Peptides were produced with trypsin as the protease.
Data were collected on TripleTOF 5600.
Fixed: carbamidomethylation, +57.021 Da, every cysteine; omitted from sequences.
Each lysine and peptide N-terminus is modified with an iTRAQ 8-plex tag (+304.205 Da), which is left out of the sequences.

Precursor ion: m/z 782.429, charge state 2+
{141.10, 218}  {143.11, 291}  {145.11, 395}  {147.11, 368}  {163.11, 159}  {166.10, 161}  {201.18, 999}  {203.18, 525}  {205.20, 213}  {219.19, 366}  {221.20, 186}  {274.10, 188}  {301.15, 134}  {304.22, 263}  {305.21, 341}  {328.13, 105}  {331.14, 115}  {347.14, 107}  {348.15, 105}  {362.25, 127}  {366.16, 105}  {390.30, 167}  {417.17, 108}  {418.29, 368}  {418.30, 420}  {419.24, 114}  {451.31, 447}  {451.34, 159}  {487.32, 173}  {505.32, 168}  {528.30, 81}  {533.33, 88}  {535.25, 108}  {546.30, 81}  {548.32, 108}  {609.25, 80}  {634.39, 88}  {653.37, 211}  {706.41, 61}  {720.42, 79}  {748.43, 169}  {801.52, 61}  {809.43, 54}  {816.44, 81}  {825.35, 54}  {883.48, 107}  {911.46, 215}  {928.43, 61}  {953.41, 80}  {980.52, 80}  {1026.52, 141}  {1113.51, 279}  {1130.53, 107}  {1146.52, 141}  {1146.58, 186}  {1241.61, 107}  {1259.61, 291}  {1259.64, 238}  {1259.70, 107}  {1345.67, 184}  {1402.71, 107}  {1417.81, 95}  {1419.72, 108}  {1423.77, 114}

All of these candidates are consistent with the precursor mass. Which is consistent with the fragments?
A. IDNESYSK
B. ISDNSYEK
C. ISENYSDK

C
Matching b and y ions: 5 for A, 4 for B and 8 for C.

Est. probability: 95%
Peak labels:
390.30	a1
418.30	b1
451.31	y1
487.32	b2-H2O
505.32	b2
653.37	y3
720.42	a4
748.43	b4
816.44	y4
883.48	a5
911.46	b5
980.52	b6-H2O
1113.51	b7
1146.58	y7